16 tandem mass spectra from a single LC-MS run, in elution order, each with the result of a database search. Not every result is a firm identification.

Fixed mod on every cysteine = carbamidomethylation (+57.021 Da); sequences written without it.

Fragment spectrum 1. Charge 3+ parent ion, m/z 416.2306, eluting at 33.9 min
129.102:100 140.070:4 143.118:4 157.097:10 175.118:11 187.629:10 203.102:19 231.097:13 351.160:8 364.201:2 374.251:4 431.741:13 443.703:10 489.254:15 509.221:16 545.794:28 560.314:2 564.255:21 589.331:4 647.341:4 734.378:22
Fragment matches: y1 +R (175.118), y3 +AK (374.251), y3++ (187.629), y5 +AD (560.314), y6 +S (647.341), y7 +S (734.378), y8++ +K (431.741), y9++ +D (489.254), y10++ +L (545.794), y10+++ (364.201), b2 +GV (157.097), a2 (129.102)
Match: GVLDKSSADAKR
How sure: 99%
Competing matches: nothing close
Precursor neutral mass: 1245.670 Da

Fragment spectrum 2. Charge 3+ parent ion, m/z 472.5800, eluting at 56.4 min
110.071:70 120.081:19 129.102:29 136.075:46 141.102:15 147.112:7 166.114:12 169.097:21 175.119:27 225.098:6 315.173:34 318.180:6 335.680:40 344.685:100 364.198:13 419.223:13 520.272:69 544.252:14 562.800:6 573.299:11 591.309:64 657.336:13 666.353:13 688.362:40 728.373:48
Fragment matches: y1 +K (147.112), y3 +NG (318.180), y4 +T (419.223), y5 +T (520.272), y6 +A (591.309), y7 +P (688.362), y7++ (344.685), b5 (544.252), b6 +L (657.336), b7 +A (728.373), y1-H2O (129.102), y6-H2O (573.299), y7-H2O++ (335.680), AP-CO internal (141.102), AP internal (169.097), SH internal (225.098), imm H (110.071), imm Y (136.075)
Match: GYSHVLAPATTNGK
How sure: 99%
Competing matches: nothing close
Precursor neutral mass: 1414.718 Da

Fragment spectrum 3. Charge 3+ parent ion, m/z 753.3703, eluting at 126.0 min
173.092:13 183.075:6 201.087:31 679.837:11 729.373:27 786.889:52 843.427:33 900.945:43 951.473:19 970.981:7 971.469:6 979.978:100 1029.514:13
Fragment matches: y12++ (679.837), y13++ +V (729.373), y14++ +D (786.889), y15++ +I (843.427), y16++ +D (900.945), y17++ +T (951.473), y18++ +G (979.978), y19++ +V (1029.514), b2 +EA (201.087), y18-H2O++ (970.981), y18-NH3++ (971.469), b2-H2O (183.075), a2 (173.092)
Match: EAVGTDIDVQAIEASRDNAQR
How sure: 45%
Competing matches: EAVGTDIDVQALEASRDNAQR (45%)
Precursor neutral mass: 2257.089 Da

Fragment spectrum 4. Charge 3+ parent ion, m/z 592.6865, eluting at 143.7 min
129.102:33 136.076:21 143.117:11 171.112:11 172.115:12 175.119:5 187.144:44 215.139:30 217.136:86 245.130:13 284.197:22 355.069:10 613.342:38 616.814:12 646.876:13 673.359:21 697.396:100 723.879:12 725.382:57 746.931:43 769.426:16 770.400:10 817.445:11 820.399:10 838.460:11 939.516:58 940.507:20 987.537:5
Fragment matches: y1 +R (175.119), y13++ (646.876), y14++ +T (697.396), y15++ +V (746.931), b2 +GL (171.112), b3 +L (284.197), a2 (143.117)
Match: GLLVTAIRPPTVPAGSAR
How sure: 90%
Competing matches: nothing close
Precursor neutral mass: 1775.038 Da

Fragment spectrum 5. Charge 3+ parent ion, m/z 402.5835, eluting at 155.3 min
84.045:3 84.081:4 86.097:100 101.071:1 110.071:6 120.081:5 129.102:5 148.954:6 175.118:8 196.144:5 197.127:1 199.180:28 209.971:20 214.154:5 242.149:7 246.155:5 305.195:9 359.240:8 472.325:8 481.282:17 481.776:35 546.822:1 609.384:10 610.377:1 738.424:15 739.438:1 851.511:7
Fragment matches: y1 +R (175.118), y2 +A (246.155), y3 +L (359.240), y4 +L (472.325), y5 +H (609.384), y5++ (305.195), y6 +E (738.424), y7 +I (851.511), y9++ +LQ (546.822), y8-H2O++ (481.282), y8-NH3++ (481.776), a2 (199.180), LQ-CO internal (214.154), LQ internal (242.149), imm E-H2O (84.045), imm L/I (86.097), imm Q (101.071), imm H (110.071)
Match: LLQIEHLLAR
How sure: 99%
Competing matches: nothing close
Precursor neutral mass: 1204.729 Da

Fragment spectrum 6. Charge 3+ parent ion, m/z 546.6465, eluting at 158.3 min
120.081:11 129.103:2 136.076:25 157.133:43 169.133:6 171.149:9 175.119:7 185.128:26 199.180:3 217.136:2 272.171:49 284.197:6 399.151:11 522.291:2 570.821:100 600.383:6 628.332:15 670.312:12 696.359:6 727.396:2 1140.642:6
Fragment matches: y1 +R (175.119), y10++ (522.291), y11 +P (1140.642), y11++ (570.821), y12++ +D (628.332), y14++ +VV (727.396), b2 +AI (185.128), b3 +V (284.197), a2 (157.133)
Match: AIVVDPGGDVDKILAR
How sure: 90%
Competing matches: nothing close
Precursor neutral mass: 1636.918 Da

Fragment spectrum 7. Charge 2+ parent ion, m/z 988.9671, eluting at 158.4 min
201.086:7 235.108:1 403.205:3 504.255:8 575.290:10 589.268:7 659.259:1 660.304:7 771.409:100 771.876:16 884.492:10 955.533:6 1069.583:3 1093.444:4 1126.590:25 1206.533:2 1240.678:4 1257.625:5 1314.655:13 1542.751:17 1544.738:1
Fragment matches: y5 (504.255), y6 +A (575.290), y8 +PV (771.409), y9 +I (884.492), y10 +A (955.533), y11 +N (1069.583), y12 +G (1126.590), y13 +M (1257.625), y14 +G (1314.655), y16 +PM (1542.751), y16++ (771.876), b2 +AE (201.086), b11 (1093.444), b12 +I (1206.533), FS internal (235.108)
Match: AEFSPMGMGNAIPVAGSQGR
How sure: 99%
Competing matches: nothing close
Precursor neutral mass: 1975.920 Da

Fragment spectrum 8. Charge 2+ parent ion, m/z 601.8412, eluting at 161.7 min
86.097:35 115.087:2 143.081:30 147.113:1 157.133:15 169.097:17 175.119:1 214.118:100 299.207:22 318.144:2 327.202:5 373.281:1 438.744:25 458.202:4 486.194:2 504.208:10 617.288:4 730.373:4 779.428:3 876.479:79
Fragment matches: y1 +K (147.113), y3 +LL (373.281), y7 (779.428), y8 +P (876.479), y8++ (438.744), b2 +AA (143.081), b3 +A (214.118), b4 +I (327.202), a2 (115.087), a4 (299.207), PGY internal (318.144), PGYAD internal (504.208), PGYADL internal (617.288), imm L/I (86.097)
Match: AAAIPGYADLLK
How sure: 99%
Competing matches: nothing close
Precursor neutral mass: 1201.668 Da

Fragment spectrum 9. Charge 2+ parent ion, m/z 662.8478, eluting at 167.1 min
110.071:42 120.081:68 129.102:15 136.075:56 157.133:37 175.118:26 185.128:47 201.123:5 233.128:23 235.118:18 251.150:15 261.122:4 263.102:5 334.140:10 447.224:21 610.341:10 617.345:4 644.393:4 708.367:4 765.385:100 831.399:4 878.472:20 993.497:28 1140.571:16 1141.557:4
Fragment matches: y1 +R (175.118), y6 (708.367), y7 +G (765.385), y8 +I (878.472), y9 +D (993.497), y10 +F (1140.571), b2 +IA (185.128), b4 +FD (447.224), a2 (157.133), FD internal (263.102), AFD internal (334.140), imm F (120.081), imm Y (136.075)
Match: IAFDIGGEAIYR
How sure: 99%
Competing matches: nothing close
Precursor neutral mass: 1323.681 Da

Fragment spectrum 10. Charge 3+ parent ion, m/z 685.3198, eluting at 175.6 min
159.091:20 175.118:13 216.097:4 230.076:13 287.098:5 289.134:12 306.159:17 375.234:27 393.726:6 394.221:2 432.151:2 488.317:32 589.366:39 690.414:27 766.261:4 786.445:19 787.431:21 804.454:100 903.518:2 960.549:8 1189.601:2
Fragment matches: y1 +R (175.118), y3 +SL (375.234), y4 +I (488.317), y5 +T (589.366), y6 +T (690.414), y7 +N (804.454), y8 +V (903.518), y9 +G (960.549), y11 +ND (1189.601), b6 (766.261), y7-H2O (786.445), y7-NH3 (787.431), y7-H2O++ (393.726), y7-NH3++ (394.221), a2 (306.159), NT internal (216.097), ND internal (230.076), NDG internal (287.098), imm W (159.091)
Match: WFDDDSVNDGVNTTISLR
How sure: 99%
Competing matches: nothing close
Precursor neutral mass: 2052.938 Da

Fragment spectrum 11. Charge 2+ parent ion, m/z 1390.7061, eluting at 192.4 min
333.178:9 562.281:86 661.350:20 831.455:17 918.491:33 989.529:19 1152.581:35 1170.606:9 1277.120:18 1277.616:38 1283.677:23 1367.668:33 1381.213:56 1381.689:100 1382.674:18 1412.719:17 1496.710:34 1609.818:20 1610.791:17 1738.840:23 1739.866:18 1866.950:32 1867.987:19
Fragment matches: y3 +GEK (333.178), y5 +TQ (562.281), y6 +V (661.350), y8 +GL (831.455), y9 +S (918.491), y10 +A (989.529), y11 +Y (1152.581), y13 +SQ (1367.668), y14 +E (1496.710), y15 +I (1609.818), y16 +E (1738.840), y17 +K (1866.950), y24++ (1277.120), b11 (1170.606), b12 +I (1283.677), b13 +E (1412.719), b15-NH3 (1610.791), p-H2O++ (1381.213), p-NH3++ (1381.689), y24++ isotope (1277.616)
Match: IIGNATDEVKEIESQYASGLVTQGEK via the M+1 peak
How sure: 90%
Competing matches: nothing close
Precursor neutral mass: 2779.398 Da (M+1 peak)

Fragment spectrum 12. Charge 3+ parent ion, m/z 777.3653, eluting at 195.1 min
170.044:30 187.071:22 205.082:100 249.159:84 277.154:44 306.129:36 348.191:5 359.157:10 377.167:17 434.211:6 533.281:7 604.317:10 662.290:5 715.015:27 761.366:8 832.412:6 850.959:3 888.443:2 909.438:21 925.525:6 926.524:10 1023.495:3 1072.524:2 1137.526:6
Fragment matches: y2 +GE (205.082), y3 +T (306.129), y4 +A (377.167), y9 (909.438), y11 +NN (1137.526), b2 +LY (277.154), b3 +A (348.191), y2-H2O (187.071), y4-H2O (359.157), a2 (249.159), PQHA internal (434.211), PQHAV internal (533.281), PQHAVA internal (604.317)
Match: LYAGSWSEWINNPQHAVATGE
How sure: 90%
Competing matches: nothing close
Precursor neutral mass: 2329.074 Da

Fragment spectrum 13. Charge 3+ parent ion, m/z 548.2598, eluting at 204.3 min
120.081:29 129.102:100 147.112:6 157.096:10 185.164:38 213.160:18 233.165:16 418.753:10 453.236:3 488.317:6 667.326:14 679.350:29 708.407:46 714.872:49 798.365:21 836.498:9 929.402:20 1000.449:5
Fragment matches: y1 +K (147.112), y5 (667.326), y6 +M (798.365), y7 +M (929.402), y8 +A (1000.449), b2 +GV (157.096), a2 (129.102), VL-CO internal (185.164), VL internal (213.160)
Match: GVLGMNAAMMEDYLK
How sure: 90%
Competing matches: nothing close
Precursor neutral mass: 1641.758 Da

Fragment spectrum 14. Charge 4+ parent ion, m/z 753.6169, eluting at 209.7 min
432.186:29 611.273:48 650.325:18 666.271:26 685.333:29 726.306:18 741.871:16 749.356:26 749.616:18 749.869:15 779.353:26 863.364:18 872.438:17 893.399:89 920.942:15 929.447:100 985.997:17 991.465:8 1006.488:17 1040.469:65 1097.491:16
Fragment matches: y5 (611.273), y6 +D (726.306), y7 +H (863.364), y7++ (432.186), y8 +K (991.465), y11++ +HQI (685.333), y12++ +L (741.871), y14++ +NF (872.438), y15++ +N (929.447), y16++ +I (985.997), b6 (666.271), b7 +I (779.353), b8 +N (893.399), b9 +F (1040.469), y15-NH3++ (920.942)
Match: KGDYDSINFINNFLHQIKHDGTYDR via the M+1 peak
How sure: 90%
Competing matches: nothing close
Precursor neutral mass: 3010.438 Da (M+1 peak)

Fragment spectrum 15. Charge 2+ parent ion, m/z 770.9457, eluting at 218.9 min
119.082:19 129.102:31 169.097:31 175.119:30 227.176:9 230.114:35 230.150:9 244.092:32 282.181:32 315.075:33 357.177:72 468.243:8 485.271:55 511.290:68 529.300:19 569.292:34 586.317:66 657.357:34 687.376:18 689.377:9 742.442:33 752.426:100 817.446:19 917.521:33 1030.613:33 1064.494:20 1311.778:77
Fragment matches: y1 +R (175.119), y8 (917.521), y9 +L (1030.613), y12 +PAI (1311.778), b2 +TQ (230.114), b5 +PAI (511.290), PAI internal (282.181)
Match: TQPAILTASIALWR
How sure: 90%
Competing matches: nothing close
Precursor neutral mass: 1539.877 Da

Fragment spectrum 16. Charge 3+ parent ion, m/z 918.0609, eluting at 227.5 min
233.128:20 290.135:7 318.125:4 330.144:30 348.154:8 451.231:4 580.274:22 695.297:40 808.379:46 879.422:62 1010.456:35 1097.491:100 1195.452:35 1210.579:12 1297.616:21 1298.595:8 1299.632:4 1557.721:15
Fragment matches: y3 +FER (451.231), y4 +E (580.274), y5 +D (695.297), y5++ (348.154), y6 +I (808.379), y7 +A (879.422), y8 +M (1010.456), y9 +S (1097.491), y10 +I (1210.579), y11 +S (1297.616), y13 +PY (1557.721), b2 +MW (318.125), b11 (1195.452), a2 (290.135)
Match: MWSAACSSGQEPYSISMAIDEFER
How sure: 90%
Competing matches: nothing close
Precursor neutral mass: 2751.161 Da

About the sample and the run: Sample origin: Pseudomonas putida KT2440. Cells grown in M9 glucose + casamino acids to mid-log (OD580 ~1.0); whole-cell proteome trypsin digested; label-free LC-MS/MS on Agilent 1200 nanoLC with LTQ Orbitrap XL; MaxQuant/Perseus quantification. Sample details: strain: PaW85 (KT2440 isogenic); material: whole cells; genotype: wild type; medium: M9 glucose + casamino acids; time: mid-log phase. Protease for the digest: trypsin. Spectra from LTQ Orbitrap XL.